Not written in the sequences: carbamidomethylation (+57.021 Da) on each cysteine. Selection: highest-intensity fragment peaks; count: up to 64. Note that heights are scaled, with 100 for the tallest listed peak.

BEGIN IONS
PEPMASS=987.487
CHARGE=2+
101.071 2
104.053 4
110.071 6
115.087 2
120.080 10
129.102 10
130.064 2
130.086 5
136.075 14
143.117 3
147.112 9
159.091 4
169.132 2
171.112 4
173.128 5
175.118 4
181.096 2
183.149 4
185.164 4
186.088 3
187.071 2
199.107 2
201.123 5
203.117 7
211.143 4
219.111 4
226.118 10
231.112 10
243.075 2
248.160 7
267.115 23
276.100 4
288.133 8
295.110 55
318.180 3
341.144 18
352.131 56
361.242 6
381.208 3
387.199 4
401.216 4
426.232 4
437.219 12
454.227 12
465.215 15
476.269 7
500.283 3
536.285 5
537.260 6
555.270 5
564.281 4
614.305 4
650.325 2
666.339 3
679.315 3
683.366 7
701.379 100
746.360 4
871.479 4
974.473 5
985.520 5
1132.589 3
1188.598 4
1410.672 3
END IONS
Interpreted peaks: y1 at 147.112, y2 at 248.160, y3 at 361.242, y4 at 476.269, y6 at 701.379, y8 at 871.479, y9 at 985.520, y10 at 1132.589, y12 at 1410.672, b2 at 295.110, b3 at 352.131, b4 at 465.215, b5 at 564.281, b6 at 679.315, y1-H2O at 129.102, y1-NH3 at 130.086, y6-H2O at 683.366, b2-CH4SO at 231.112, b3-CH4SO at 288.133, b4-CH4SO at 401.216, b5-CH4SO at 500.283, a2 at 267.115, a4 at 437.219, a5 at 536.285, internal GL-CO at 143.117, internal GL at 171.112, internal IP-CO at 183.149, internal IP at 211.143, internal PQ at 226.118, internal FGL at 318.180, internal PQD at 341.144, internal IPQD at 454.227, internal PQDLT at 555.270, imm Q at 101.071, imm M at 104.053, imm F at 120.080, imm Y at 136.075
Assignment: M[+15.9949]FGLVDYFNGIPQDLTK
ID confidence: near certain
Mods: oxidation on M1
Theoretical neutral mass: 1972.9605 Da
Matched intensity: 82%
Cleavages seen: 13 of 16
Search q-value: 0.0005
Neutral mass: 1972.959 Da
Stretches of unproven order: M1-F2, G10-I11, P12-Q13

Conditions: For digestion, trypsin was used. Spectra were acquired on Q Exactive. Fragment peaks have been charge-reduced to 1+ wherever their charge could be determined.